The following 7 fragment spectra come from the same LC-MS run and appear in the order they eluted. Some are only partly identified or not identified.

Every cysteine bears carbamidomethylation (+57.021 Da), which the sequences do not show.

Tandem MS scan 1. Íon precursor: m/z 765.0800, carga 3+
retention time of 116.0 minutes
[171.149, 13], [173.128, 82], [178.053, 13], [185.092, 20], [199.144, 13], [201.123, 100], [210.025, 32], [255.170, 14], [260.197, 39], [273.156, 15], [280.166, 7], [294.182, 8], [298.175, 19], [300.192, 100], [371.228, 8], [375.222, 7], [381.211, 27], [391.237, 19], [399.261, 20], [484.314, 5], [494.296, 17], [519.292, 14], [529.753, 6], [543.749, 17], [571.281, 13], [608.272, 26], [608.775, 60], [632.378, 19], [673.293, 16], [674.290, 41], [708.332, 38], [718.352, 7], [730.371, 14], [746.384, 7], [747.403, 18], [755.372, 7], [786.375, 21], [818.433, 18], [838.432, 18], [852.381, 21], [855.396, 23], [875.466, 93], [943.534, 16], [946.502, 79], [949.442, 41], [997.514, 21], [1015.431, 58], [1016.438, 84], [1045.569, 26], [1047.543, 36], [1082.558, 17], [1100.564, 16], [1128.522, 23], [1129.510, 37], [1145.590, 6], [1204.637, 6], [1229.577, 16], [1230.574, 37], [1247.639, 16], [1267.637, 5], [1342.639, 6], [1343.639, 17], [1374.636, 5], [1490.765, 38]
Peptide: SIVVMSGKPNSFVAGADIQMIK as its M+1 isotope
Reliability: secure, 99%
PTMs: none; Theoretical neutral mass: 2291.2018 Da; Protein: Trifunctional enzyme subunit alpha, mitochondrial (ech-1.2, Q9GYT0); Protein positions: 105-126
Ions assigned:
m/z 171.15: int(VV-CO)
m/z 173.13: a2
m/z 199.14: int(VV)
m/z 201.12: b2
m/z 260.20: y2
m/z 273.16: int(SGK)
m/z 300.19: b3
m/z 391.24: y3
m/z 399.26: b4
m/z 519.29: y4
m/z 632.38: y5
m/z 730.37: y6-NH3
m/z 747.40: y6
m/z 818.43: y7
m/z 838.43: y16 2+
m/z 875.47: y8
m/z 946.50: y9
m/z 1045.57: y10
m/z 1082.56: b11-H2O
m/z 1100.56: b11
m/z 1247.64: b12
m/z 1490.77: y14

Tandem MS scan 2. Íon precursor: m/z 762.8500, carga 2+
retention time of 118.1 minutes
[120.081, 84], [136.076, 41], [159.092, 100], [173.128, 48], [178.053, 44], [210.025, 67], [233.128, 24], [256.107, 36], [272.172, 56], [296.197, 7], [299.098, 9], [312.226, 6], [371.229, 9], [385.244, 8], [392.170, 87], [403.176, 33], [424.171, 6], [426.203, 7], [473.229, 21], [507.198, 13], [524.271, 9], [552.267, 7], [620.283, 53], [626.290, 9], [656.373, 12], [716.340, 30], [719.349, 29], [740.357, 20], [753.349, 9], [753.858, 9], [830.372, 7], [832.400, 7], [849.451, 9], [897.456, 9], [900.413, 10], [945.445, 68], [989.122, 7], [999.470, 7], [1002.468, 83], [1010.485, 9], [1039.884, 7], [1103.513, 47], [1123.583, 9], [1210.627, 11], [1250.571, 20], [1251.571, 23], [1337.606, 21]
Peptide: WSFTGPEVLDGCR as its M+1 isotope
Reliability: secure, 99%
PTMs: only the fixed ones; Theoretical neutral mass: 1522.6875 Da; Protein: CENP-V/GFA domain-containing protein (CELE_F25B4.8, Q8MNR9); Protein positions: 17-29
Ions assigned:
m/z 120.08: F immonium
m/z 159.09: W immonium
m/z 256.11: b2-H2O
m/z 392.17: y3
m/z 403.18: b3-H2O
m/z 473.23: y8 2+
m/z 507.20: y4
m/z 552.27: y10 2+
m/z 620.28: y5
m/z 719.35: y6
m/z 753.35: parent-H2O 2+
m/z 753.86: parent-H2O 2+ isotope
m/z 830.37: y7-H2O
m/z 945.45: y8
m/z 1002.47: y9
m/z 1103.51: y10
m/z 1250.57: y11
m/z 1251.57: y11 isotope
m/z 1337.61: y12

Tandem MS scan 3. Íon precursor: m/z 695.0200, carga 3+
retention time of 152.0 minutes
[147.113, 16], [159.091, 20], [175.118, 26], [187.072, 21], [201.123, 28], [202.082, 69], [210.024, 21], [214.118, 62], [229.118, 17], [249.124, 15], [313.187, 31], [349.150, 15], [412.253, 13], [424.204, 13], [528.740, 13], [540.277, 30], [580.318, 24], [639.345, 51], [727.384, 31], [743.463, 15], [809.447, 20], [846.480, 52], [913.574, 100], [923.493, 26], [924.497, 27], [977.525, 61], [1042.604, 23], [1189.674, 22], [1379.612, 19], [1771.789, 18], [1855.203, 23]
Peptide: ASQPDDYLGIVNGLVYTTR as its M+1 isotope
Reliability: favoured, 80%
Not ruled out: ASQ[+0.9840]PDDYLGIVNGLVYTTR (outside chance, 5%)
The extra dalton could be deamidation or an isotope peak.
Protein: Glutaredoxin domain-containing protein (glrx-21, Q9N4P2); Protein positions: 57-75
Ions assigned under the best match:
m/z 175.12: y1
m/z 540.28: y4
m/z 639.35: y5
m/z 809.45: y7
m/z 923.49: y8
m/z 924.50: y8 isotope

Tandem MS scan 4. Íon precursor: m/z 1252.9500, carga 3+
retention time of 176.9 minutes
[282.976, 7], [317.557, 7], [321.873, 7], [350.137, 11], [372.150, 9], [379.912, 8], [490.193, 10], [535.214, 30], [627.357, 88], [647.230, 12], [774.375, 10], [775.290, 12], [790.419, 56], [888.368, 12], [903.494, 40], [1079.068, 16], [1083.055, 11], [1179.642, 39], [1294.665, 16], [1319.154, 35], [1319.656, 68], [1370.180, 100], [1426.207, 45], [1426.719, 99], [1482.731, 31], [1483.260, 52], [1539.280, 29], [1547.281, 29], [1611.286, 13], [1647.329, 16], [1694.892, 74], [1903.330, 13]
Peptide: AYDNAEQLLTGDFYSGTSKPGFVDYLLYPNIQR as its M+1 isotope
Reliability: uncertain, 50%
Not ruled out: AYDNAEQ[+0.9840]LLTGDFYSGTSKPGFVDYLLYPNIQR (uncertain, 40%)
The extra dalton could be deamidation or an isotope peak.
Protein: Glutathione S-transferase omega (C02D5.4, D7SFI3); Protein positions: 155-187
Ions assigned under the best match:
m/z 350.14: b3
m/z 535.21: b5
m/z 627.36: y5
m/z 647.23: b6-NH3
m/z 775.29: b7-NH3
m/z 790.42: y6
m/z 888.37: b8-NH3
m/z 903.49: y7
m/z 1179.64: y9
m/z 1294.67: y10
m/z 1319.15: y23 2+
m/z 1319.66: y23 2+ isotope
m/z 1426.21: y25 2+
m/z 1426.72: y25 2+ isotope
m/z 1611.29: y28 2+
m/z 1694.89: y14

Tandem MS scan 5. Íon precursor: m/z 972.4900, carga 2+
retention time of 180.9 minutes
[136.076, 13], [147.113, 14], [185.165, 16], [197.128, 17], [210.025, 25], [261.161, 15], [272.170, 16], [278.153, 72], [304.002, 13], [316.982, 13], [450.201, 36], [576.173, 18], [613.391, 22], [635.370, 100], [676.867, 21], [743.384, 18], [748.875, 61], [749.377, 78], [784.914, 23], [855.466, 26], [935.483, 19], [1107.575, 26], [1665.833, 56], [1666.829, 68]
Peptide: FLADYRDLISWIGDMK as its M+1 isotope
Reliability: probable, 90%
PTMs: none; Theoretical neutral mass: 1941.9659 Da; Protein: Spectrin alpha chain (spc-1, Q21408); Protein positions: 383-398
Ions assigned:
m/z 136.08: Y immonium
m/z 147.11: y1
m/z 261.16: b2
m/z 278.15: y2
m/z 450.20: y4
m/z 748.88: y12 2+
m/z 749.38: y6
m/z 1107.58: b9
m/z 1665.83: b14
m/z 1666.83: b14 isotope

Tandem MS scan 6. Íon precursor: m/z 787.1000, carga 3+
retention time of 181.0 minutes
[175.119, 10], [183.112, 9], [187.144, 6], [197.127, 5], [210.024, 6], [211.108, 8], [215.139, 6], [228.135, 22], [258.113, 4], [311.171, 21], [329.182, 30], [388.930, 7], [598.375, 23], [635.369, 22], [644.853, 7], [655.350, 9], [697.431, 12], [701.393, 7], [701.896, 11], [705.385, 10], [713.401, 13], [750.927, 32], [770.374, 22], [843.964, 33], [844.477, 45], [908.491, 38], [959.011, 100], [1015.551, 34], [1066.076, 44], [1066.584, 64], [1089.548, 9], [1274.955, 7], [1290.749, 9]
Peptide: LNTITEWVLITFVDDRAPVR as its M+1 isotope
Reliability: secure, 99%
PTMs: none; Theoretical neutral mass: 2357.2743 Da; Protein: Twinfilin (twf-2, Q20173); Protein positions: 73-92
Ions assigned:
m/z 175.12: y1
m/z 187.14: int(TI-CO)
m/z 197.13: int(PV)
m/z 211.11: b2-NH3
m/z 215.14: int(TI)
m/z 228.14: b2
m/z 311.17: b3-H2O
m/z 329.18: b3
m/z 598.38: y5
m/z 644.85: y11 2+
m/z 701.39: y12 2+
m/z 701.90: y12 2+ isotope
m/z 713.40: y6
m/z 750.93: y13 2+
m/z 843.96: y14 2+
m/z 908.49: y15 2+
m/z 959.01: b16 2+
m/z 1015.55: y17 2+
m/z 1066.08: y18 2+
m/z 1066.58: y18 2+ isotope

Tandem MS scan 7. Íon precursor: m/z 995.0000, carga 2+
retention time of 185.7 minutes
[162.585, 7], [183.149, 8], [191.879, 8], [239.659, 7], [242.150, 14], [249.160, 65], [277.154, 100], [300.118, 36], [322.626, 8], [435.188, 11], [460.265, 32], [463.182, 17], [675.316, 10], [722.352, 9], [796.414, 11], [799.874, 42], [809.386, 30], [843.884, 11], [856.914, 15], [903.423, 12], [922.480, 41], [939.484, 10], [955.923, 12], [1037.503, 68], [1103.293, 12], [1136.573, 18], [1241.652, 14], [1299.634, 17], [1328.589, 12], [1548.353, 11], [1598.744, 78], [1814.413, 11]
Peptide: LYLPSDYVDLSFDWVR as its M+1 isotope
Reliability: secure, 99%
PTMs: none; Theoretical neutral mass: 1986.9727 Da; Protein: SAP domain-containing ribonucleoprotein (ccar-1, A0A0S4XR43); Protein positions: 346-361
Ions assigned:
m/z 249.16: a2
m/z 277.15: b2
m/z 300.12: int(PSD)
m/z 460.27: y3
m/z 463.18: int(PSDY)
m/z 722.35: y5
m/z 799.87: y13 2+
m/z 809.39: y6
m/z 922.48: y7
m/z 1037.50: y8
m/z 1136.57: y9
m/z 1299.63: y10
m/z 1598.74: y13

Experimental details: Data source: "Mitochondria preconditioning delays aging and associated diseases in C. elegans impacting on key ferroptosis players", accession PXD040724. Organism(s): Caenorhabditis elegans. The study asks whether mild iron depletion, through frataxin silencing or the iron chelator bipyridine, protects C. elegans against hypoxia-, age- and proteotoxicity-induced neuromuscular decline, possibly by counteracting ferroptosis. Proteomics of worm lysates was used to examine the mechanism. The sample: material: whole worms; extract: tryptic digest of worm lysate. Peptides were generated by digestion with trypsin. What were the spectra measured on? Q Exactive.